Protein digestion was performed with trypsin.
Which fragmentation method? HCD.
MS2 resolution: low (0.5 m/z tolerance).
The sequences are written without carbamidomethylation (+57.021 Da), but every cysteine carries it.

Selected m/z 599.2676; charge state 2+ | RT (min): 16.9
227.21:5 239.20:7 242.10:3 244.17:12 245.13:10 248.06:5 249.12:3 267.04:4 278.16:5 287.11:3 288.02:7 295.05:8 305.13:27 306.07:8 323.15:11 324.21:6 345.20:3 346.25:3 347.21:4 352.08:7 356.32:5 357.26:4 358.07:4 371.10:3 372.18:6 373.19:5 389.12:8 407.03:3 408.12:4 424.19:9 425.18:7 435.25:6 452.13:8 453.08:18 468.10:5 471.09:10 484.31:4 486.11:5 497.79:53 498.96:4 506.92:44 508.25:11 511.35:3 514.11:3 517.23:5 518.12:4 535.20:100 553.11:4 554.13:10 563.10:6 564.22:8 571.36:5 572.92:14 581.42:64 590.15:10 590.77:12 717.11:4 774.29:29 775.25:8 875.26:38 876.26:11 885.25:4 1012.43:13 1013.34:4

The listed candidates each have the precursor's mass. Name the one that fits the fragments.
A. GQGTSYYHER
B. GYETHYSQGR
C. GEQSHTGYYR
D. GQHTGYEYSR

It's D: GQHTGYEYSR. Matched ions (b and y): 2 for A, 3 for B, 0 for C and 9 for D.

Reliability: confident
Assignments:
425.18: y3 +YSR
554.13: y4 +E
774.29: y6 +GY
875.26: y7 +T
1012.43: y8 +H
506.92: y8++
323.15: b3 +GQH
424.19: b4 +T
244.17: y2-H2O
408.12: y3-NH3
497.79: y8-H2O++
305.13: b3-H2O
295.05: a3
590.15: parent-H2O++
775.25: y6 13C
876.26: y7 13C
1013.34: y8 13C